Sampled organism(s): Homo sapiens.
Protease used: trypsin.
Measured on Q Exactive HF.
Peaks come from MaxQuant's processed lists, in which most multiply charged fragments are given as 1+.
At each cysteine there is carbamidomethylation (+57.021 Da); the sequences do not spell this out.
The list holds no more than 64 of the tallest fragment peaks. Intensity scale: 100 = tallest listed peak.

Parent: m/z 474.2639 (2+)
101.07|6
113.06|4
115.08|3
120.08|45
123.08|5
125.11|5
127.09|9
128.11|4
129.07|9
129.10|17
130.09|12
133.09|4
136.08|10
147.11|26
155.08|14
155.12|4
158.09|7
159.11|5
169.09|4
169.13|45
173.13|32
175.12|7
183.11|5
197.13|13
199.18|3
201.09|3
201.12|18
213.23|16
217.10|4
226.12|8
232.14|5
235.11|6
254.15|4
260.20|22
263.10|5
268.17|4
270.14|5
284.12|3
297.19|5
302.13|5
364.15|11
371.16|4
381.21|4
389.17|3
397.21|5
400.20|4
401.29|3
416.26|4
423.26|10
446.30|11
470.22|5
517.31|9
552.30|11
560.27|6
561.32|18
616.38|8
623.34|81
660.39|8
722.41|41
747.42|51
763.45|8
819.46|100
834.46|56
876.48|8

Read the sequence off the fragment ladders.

Precursor m/z 474.2639 at 2+ works out to 946.513 Da neutral mass.

y series, C-terminal end first, starting from the mass of water plus a proton (19.018):
y1 147.11: +128.09 = K
y2 260.20: +113.09 = L/I
y3 423.26: +163.06 = Y
y4 552.30: +129.04 = E
y5 623.34: +71.04 = A
y6 722.41: +99.07 = V
y7 819.46: +97.05 = P
y8 876.48: +57.02 = G
Mass difference, last y ion to MH+: 71.04 = A

The b series goes from the N-terminus, and its starting value is a proton (1.007):
b 129.07: +128.06 = perhaps Q, or A + G (order unknown)
b 226.12: +97.05 = P

The spectrum matches AGPVAEYLK, whose calculated mass is 946.512 Da. Caveat: nothing in these steps tells L from I.

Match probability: 99%
Peaks accounted for: 101.07 = a2, 129.07 = b2, 129.10 = y1-H2O, 130.09 = y1-NH3, 136.08 = immonium Y, 147.11 = y1, 226.12 = b3, 254.15 = internal GPV, 260.20 = y2, 268.17 = internal PVA, 364.15 = internal AEY, 397.21 = internal PVAE, 423.26 = y3, 552.30 = y4, 560.27 = internal PVAEY, 623.34 = y5, 722.41 = y6, 819.46 = y7, 876.48 = y8